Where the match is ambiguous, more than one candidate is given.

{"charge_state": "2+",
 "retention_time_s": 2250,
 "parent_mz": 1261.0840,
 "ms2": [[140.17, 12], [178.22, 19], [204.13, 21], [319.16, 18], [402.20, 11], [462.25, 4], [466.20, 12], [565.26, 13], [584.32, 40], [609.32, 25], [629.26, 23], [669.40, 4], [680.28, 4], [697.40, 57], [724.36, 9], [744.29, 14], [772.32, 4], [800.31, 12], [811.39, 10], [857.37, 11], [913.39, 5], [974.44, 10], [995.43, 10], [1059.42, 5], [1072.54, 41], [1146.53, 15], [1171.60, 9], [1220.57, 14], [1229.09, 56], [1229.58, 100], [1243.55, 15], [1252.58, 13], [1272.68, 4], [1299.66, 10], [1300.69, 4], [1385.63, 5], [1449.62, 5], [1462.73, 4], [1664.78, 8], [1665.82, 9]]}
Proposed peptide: NRLAEIPYDVQYSDIDYM(ox)DGK (0.99)
Monoisotopic mass: 2520.1479 Da
Share of listed intensity explained: 74%
Observed mass: 2520.153 Da
Annotated peaks: 204.13 -> y_2; 319.16 -> y_3; 402.20 -> y_4-CH4SO; 466.20 -> y_4; 565.26 -> y_5-CH4SO; 584.32 -> b_5; 629.26 -> y_5; 669.40 -> a_6; 680.28 -> y_6-CH4SO; 697.40 -> b_6; 744.29 -> y_6; 857.37 -> y_7; 995.43 -> y_9-CH4SO; 1059.42 -> y_9; 1072.54 -> b_9; 1171.60 -> b_10; 1229.09 -> parent-CH4SO^2; 1229.58 -> parent-CH4SO^2 isotope; 1252.58 -> parent-NH3^2; 1299.66 -> b_11; 1385.63 -> y_12-CH4SO; 1449.62 -> y_12; 1462.73 -> b_12; 1664.78 -> b_14

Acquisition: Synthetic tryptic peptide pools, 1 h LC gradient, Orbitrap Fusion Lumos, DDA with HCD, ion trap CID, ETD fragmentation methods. Note that fragmentation was by HCD. No biological sample was used; the peptides were synthesised.